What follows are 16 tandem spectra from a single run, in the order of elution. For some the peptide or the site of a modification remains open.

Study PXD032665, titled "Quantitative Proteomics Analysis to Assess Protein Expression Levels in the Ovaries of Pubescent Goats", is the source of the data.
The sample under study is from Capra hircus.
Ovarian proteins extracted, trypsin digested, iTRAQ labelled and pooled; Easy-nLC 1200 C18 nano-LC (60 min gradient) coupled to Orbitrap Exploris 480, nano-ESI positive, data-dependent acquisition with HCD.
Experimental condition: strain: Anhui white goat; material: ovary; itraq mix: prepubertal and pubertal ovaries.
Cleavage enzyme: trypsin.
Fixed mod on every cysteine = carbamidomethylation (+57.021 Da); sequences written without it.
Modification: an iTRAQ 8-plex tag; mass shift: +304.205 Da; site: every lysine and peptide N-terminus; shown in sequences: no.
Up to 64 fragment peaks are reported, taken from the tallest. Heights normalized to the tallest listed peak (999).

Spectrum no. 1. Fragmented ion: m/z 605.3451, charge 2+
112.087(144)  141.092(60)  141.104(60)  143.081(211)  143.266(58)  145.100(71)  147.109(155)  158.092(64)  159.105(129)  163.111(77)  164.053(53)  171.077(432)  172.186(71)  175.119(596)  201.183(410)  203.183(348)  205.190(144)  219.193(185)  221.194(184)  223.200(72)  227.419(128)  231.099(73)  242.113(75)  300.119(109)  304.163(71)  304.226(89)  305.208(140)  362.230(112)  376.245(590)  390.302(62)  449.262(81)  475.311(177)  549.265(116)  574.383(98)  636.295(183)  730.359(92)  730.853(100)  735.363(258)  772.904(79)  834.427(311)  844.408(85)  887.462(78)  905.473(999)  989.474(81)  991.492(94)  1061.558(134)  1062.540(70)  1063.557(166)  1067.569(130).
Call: AVVSGSTER
Confidence in the match: 70%
Competing matches: anything else 30%
Neutral mass: 1208.676 Da
Identified fragments: 175.119 (y1) | 376.245 (b1) | 834.427 (y8) | 735.363 (y7) | 636.295 (y6) | 475.311 (b2) | 112.087 (immonium R-NH3) | 549.265 (y5) | 574.383 (b3) | 304.163 (y2) | 158.092 (y1-NH3)

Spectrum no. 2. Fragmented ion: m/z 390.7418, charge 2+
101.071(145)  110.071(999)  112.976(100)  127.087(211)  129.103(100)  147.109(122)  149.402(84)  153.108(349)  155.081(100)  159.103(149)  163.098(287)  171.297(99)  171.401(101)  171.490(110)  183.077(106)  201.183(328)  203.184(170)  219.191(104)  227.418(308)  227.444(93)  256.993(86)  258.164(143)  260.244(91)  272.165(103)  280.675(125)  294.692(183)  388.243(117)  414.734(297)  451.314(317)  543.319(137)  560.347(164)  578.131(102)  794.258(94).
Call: not identified
Neutral mass: 779.469 Da

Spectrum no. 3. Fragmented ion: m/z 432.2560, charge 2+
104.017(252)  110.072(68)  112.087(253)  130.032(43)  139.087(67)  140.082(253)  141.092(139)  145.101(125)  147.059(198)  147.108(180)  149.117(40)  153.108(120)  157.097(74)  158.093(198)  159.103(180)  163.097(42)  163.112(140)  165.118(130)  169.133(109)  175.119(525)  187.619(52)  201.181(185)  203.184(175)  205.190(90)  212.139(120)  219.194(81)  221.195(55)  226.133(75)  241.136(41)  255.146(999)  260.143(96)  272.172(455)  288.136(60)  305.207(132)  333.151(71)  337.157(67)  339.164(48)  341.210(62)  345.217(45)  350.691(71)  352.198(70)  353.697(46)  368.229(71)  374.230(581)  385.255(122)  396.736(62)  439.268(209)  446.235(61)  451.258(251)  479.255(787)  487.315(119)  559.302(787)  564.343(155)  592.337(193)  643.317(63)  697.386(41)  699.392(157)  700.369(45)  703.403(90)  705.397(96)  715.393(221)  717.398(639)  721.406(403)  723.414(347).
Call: unassigned
Neutral mass: 862.497 Da

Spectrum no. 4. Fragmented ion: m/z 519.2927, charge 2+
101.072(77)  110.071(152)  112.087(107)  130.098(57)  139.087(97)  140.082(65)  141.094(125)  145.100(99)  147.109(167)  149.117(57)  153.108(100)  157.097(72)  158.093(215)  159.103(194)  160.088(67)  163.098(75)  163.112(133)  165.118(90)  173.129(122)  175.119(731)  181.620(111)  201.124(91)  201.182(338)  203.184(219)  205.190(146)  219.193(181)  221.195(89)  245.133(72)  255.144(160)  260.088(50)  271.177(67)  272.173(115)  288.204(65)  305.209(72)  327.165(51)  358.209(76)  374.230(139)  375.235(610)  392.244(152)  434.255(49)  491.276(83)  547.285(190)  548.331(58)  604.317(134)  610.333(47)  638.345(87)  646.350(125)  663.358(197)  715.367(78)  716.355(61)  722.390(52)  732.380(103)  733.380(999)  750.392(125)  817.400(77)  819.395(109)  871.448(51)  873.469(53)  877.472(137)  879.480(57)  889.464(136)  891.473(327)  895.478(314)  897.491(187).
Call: SVGDSIR
Confidence in the match: 90%
Modifications: only the fixed ones
Theoretical neutral mass: 1036.5820 Da
Neutral mass: 1036.571 Da
Identified fragments: 175.119 (y1) | 375.235 (y3) | 158.093 (y1-NH3) | 663.358 (b4) | 547.285 (y5) | 392.244 (b1) | 646.350 (y6) | 750.392 (b5) | 112.087 (immonium R-NH3) | 732.380 (b5-H2O) | 358.209 (y3-NH3) | 271.177 (y2-NH3) | 288.204 (y2) | 548.331 (b3) | 260.088 (int. GDS)

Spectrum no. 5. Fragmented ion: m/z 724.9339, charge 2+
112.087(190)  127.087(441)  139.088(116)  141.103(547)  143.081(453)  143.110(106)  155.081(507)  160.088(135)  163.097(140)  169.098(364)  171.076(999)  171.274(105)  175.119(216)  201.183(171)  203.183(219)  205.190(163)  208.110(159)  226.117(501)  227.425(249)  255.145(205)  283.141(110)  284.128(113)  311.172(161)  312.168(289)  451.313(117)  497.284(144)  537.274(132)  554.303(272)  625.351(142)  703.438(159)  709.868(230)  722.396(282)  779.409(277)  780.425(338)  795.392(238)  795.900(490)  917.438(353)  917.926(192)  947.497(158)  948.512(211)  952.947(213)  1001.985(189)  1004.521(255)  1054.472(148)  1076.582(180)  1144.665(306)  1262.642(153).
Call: unassigned
Neutral mass: 1447.853 Da

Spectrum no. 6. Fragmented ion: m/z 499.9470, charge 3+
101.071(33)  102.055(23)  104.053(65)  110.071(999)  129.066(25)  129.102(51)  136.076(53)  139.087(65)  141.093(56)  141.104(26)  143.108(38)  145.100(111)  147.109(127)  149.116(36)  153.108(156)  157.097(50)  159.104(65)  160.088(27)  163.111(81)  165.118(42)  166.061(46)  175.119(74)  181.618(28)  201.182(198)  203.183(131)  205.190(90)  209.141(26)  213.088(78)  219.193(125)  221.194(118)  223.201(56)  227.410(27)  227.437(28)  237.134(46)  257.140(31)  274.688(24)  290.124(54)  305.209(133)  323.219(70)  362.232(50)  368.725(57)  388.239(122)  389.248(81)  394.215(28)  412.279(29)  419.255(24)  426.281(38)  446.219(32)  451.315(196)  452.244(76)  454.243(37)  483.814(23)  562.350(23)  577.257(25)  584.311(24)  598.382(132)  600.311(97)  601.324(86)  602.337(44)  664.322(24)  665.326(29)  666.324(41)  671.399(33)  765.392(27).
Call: no peptide assigned
Neutral mass: 1496.819 Da

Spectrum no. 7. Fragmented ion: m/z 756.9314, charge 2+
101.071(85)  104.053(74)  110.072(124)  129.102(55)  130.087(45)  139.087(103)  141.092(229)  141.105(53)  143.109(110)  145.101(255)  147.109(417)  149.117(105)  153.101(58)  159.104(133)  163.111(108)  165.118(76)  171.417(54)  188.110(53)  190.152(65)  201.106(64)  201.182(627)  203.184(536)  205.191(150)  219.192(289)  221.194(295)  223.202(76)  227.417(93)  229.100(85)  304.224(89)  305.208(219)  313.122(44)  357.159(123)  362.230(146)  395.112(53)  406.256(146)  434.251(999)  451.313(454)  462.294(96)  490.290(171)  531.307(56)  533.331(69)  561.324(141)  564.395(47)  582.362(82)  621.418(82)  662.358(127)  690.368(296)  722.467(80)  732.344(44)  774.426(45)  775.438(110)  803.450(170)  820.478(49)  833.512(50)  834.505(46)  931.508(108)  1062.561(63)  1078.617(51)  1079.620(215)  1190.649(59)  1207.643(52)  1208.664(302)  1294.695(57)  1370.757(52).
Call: GQAELQMK
Confidence in the match: 90%
Modifications: only the fixed ones
Theoretical neutral mass: 1511.8591 Da
Source protein: Spectrin repeat containing nuclear envelope protein 2 (A0A8C2SF74)
Neutral mass: 1511.848 Da
Identified fragments: 451.313 (y1) | 690.368 (b4) | 305.208 (whole tag) | 490.290 (b2) | 803.450 (b5) | 362.230 (b1) | 561.324 (b3) | 931.508 (b6) | 462.294 (a2) | 101.071 (immonium Q) | 582.362 (y2) | 104.053 (immonium M) | 533.331 (a3) | 1062.561 (b7)

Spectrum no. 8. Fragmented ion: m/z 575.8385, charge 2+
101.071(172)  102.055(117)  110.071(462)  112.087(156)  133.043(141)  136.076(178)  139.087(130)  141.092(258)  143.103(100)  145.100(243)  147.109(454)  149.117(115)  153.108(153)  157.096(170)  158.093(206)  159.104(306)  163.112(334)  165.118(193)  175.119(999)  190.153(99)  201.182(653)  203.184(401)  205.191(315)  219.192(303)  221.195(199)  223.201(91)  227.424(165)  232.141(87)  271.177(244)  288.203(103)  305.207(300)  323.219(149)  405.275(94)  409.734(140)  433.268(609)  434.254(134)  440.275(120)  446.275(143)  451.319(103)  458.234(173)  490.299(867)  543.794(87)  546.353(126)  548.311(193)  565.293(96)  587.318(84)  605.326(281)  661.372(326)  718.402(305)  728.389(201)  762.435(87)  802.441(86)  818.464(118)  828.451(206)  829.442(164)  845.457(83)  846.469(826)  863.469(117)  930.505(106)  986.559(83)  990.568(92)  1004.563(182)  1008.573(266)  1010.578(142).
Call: QIDTTLR
Confidence in the match: 80%
Competing matches: anything else 20%
Neutral mass: 1149.662 Da
Identified fragments: 175.119 (y1) | 490.299 (y4) | 433.268 (b1) | 661.372 (b3) | 718.402 (y6) | 605.326 (y5) | 271.177 (y2-NH3) | 158.093 (y1-NH3) | 101.071 (immonium Q) | 112.087 (immonium R-NH3) | 546.353 (b2) | 863.469 (b5) | 288.203 (y2) | 405.275 (a1) | 762.435 (b4) | 587.318 (y5-H2O) | 845.457 (b5-H2O)

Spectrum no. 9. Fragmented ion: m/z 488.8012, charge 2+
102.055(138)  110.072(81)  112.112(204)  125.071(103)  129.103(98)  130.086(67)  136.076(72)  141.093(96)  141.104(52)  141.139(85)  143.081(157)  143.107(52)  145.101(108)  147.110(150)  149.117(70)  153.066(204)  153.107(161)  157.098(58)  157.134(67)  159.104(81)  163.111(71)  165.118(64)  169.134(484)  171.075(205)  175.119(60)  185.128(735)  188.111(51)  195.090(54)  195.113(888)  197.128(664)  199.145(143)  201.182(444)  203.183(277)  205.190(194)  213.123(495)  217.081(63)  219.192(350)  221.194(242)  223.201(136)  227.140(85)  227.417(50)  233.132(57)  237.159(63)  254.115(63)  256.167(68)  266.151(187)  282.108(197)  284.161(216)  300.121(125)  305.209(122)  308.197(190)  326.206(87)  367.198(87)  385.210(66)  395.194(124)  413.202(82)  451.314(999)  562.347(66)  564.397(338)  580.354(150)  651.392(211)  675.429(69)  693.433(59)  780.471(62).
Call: no reliable match
Neutral mass: 975.588 Da

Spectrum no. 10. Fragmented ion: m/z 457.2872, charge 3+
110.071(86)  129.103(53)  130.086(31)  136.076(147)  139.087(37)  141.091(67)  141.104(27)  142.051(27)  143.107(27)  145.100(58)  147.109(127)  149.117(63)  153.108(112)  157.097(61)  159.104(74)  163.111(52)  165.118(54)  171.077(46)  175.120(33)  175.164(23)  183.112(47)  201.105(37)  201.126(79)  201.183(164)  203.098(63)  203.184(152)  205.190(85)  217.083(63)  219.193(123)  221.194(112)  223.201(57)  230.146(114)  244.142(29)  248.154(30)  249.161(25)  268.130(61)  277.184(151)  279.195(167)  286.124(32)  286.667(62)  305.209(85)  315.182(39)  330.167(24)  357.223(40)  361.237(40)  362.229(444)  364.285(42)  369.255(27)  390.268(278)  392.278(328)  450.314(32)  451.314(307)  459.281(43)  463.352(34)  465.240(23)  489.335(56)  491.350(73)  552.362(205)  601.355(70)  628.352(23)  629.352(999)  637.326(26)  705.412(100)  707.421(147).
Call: not identified
Neutral mass: 1368.840 Da

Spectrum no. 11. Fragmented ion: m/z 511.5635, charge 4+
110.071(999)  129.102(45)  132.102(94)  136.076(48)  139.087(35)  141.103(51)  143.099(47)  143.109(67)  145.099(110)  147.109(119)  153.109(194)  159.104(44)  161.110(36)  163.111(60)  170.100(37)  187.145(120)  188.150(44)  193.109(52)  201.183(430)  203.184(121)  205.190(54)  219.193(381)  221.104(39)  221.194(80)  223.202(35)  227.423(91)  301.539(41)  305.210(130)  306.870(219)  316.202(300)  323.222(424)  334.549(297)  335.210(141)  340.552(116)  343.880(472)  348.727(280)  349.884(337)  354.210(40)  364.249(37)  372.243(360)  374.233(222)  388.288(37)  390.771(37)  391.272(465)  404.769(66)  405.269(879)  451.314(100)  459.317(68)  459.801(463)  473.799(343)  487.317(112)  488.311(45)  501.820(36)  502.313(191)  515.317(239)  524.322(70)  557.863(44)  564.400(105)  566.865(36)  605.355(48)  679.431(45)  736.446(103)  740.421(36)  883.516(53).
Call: no reliable match
Neutral mass: 2042.225 Da

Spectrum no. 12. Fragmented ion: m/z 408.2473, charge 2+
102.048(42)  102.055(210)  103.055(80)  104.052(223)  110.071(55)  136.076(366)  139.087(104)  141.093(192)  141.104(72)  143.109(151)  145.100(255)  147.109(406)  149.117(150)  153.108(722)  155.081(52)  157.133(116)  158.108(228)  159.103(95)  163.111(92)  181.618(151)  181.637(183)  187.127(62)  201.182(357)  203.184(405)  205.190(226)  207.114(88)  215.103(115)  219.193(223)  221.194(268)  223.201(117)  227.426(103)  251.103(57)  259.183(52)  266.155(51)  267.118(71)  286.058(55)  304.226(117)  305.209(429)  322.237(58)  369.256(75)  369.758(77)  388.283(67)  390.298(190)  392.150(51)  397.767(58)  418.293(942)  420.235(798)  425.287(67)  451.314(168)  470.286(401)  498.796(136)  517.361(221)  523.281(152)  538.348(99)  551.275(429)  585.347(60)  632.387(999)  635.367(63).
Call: none found
Neutral mass: 814.480 Da

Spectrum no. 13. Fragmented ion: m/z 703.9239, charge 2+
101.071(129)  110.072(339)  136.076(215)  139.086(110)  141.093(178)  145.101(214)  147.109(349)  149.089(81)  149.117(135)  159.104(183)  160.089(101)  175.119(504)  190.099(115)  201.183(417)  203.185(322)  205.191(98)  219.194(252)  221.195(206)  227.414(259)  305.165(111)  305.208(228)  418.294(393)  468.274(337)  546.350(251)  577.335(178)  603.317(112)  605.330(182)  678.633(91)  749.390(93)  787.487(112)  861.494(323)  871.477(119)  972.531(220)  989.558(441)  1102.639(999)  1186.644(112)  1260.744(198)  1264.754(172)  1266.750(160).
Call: no peptide assigned
Neutral mass: 1405.833 Da

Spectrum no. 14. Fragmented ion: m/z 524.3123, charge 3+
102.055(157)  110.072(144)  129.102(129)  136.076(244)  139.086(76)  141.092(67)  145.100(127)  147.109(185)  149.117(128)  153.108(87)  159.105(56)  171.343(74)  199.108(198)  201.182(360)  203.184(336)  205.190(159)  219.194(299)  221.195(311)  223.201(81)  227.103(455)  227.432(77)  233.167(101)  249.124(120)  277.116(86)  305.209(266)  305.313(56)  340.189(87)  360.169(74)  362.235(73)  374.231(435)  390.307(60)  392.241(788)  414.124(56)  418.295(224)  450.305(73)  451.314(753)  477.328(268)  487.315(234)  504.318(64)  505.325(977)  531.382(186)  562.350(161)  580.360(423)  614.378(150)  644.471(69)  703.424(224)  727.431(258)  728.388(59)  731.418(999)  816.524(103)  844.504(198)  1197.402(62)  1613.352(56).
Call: SLPELFEK
Confidence in the match: 95%
Modifications: only the fixed ones
Theoretical neutral mass: 1569.9228 Da
Source protein: Acyl-CoA-binding domain-containing protein 6 (ACBD6, A0A452G581)
Neutral mass: 1569.915 Da
Identified fragments: 731.418 (b4) | 505.325 (b2) | 392.241 (b1) | 451.314 (y1) | 227.103 (int. PE) | 580.360 (y2) | 477.328 (a2) | 305.209 (whole tag) | 727.431 (y3) | 487.315 (b2-H2O) | 703.424 (a4) | 199.108 (int. PE-CO) | 844.504 (b5) | 562.350 (y2-H2O) | 102.055 (immonium E) | 277.116 (int. FE)

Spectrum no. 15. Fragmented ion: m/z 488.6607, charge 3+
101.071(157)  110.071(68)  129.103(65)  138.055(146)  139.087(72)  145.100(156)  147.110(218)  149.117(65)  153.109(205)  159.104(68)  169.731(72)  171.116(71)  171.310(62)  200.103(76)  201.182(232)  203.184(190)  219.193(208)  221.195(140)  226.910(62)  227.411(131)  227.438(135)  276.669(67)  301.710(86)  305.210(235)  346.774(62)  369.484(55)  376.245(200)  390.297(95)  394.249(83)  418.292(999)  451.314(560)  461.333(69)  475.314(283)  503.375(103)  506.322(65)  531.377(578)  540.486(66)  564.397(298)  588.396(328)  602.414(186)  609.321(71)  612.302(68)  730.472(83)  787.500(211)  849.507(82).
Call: LLAQGLIK
Confidence in the match: 98%
Modifications: only the fixed ones
Theoretical neutral mass: 1462.9697 Da
Neutral mass: 1462.960 Da
Identified fragments: 418.292 (b1) | 531.377 (b2) | 451.314 (y1) | 564.397 (y2) | 305.210 (whole tag) | 787.500 (b5) | 602.414 (b3) | 101.071 (immonium Q) | 503.375 (a2) | 390.297 (a1) | 730.472 (b4)

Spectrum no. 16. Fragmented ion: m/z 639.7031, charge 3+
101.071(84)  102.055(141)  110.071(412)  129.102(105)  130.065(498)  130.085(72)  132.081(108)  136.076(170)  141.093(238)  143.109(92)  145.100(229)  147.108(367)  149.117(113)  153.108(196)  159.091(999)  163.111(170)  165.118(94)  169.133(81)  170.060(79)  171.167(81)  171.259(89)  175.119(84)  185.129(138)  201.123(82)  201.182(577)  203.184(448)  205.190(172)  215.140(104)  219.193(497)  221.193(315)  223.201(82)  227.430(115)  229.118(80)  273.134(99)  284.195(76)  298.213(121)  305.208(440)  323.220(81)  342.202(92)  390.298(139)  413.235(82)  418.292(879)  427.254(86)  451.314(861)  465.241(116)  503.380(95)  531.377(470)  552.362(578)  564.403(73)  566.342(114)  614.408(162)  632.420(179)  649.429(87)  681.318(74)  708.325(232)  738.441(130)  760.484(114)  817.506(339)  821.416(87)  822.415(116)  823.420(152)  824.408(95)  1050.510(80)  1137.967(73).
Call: LLTQGFTNWTK
Confidence in the match: 95%
Modifications: only the fixed ones
Theoretical neutral mass: 1916.0981 Da
Source protein: SNF2 related chromatin remodeling ATPase 1 (SMARCA1, A0A452E1D0)
Neutral mass: 1916.087 Da
Identified fragments: 159.091 (immonium W) | 418.292 (b1) | 451.314 (y1) | 552.362 (y2) | 531.377 (b2) | 305.208 (whole tag) | 817.506 (b5) | 632.420 (b3) | 614.408 (b3-H2O) | 390.298 (a1) | 738.441 (y3) | 760.484 (b4) | 503.380 (a2) | 101.071 (immonium Q)